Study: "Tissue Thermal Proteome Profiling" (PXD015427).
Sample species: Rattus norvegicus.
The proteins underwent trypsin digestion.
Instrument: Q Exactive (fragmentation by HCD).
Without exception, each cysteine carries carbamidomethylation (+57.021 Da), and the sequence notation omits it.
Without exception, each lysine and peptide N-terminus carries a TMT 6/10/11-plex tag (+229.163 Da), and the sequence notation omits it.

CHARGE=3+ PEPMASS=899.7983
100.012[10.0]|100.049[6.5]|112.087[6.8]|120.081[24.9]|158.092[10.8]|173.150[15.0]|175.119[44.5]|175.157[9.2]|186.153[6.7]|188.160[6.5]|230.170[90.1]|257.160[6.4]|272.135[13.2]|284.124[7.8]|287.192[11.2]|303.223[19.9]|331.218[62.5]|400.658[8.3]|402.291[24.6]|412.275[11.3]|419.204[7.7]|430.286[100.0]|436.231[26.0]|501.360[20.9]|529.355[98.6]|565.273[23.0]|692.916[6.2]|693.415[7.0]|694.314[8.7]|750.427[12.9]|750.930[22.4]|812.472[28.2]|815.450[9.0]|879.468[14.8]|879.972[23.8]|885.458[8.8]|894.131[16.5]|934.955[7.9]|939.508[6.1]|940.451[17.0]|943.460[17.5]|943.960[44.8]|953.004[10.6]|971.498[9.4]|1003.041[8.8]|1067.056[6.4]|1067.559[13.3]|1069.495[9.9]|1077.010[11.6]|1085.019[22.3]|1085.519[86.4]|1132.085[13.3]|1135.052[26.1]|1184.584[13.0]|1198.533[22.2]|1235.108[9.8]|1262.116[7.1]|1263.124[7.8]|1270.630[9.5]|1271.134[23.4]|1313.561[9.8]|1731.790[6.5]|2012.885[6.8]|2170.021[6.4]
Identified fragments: 175.119 is y1, 436.231 is y3, 565.273 is y4, 694.314 is y5, 940.451 is y7, 1069.495 is y8, 1198.533 is y9, 1313.561 is y10, 943.460 is y13^2, 1085.019 is y16^2, 331.218 is b1, 430.286 is b2, 529.355 is b3, 812.472 is b6, 692.916 is b9^2, 750.427 is b10^2, 879.468 is b12^2, 953.004 is b13^2, 1067.056 is b15^2, 158.092 is y1-17, 272.135 is y2-17, 419.204 is y3-17, 934.955 is y13-17^2, 412.275 is b2-18, 303.223 is a1, 402.291 is a2, 501.360 is a3, 284.124 is internal-PAD, 112.087 is imm(R-17), 120.081 is imm(F), 230.170 is tag ion, 693.415 is b9^2 isotope, 750.930 is b10^2 isotope, 879.972 is b12^2 isotope, 1067.559 is b15^2 isotope
Candidates, best first: {"TVVPADTNKDEEFVEEFNR": "99%"}
Mods: only the fixed ones
Formula: C113[13C]8H187N27[15N]2O40